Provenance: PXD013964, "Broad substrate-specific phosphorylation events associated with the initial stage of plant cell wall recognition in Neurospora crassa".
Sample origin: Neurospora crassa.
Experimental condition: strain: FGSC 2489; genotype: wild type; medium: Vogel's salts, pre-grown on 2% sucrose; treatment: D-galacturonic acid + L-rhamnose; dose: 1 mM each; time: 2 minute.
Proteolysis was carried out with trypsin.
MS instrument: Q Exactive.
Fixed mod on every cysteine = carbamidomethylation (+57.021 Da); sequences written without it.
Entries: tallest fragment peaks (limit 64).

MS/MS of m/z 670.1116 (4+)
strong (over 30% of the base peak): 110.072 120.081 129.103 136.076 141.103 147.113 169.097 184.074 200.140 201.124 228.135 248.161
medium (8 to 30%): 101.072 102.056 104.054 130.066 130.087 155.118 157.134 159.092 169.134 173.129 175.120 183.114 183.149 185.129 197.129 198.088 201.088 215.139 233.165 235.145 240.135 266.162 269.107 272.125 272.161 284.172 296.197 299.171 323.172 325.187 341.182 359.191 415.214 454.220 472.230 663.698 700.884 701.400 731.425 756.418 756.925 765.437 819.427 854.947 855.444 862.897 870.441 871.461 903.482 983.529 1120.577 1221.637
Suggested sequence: LSIAAESSIPAATMLTHLDNIIMHK, 90%
Molecular formula: C117H197N31O36S2
Calculated monoisotopic mass: 2676.3979 Da
Share of listed intensity explained: 40%
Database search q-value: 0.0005
Protein match: Aspartate--tRNA ligase, cytoplasmic (NCU00915, Q7SFD2)
Residues: 247-271
Organism: Neurospora crassa
Precursor neutral mass: 2676.417 Da
Annotated peaks: 102.056 (imm(E)); 104.054 (imm(M)); 110.072 (imm(H)); 129.103 (y1-18); 130.087 (y1-17); 147.113 (y1); 173.129 (a2); 183.114 (b2-18); 201.124 (b2); 240.135 (PAA internal); 266.162 (y2-18); 272.125 (AAE internal); 272.161 (SIA internal); 284.172 (y2); 296.197 (b3-18); 341.182 (PAAT internal); 415.214 (y3); 819.427 (y14^2+); 854.947 (y15^2+); 855.444 (y24^3+); 870.441 (y7); 903.482 (y16^2+); 983.529 (y8); 1120.577 (y9); 1221.637 (y10)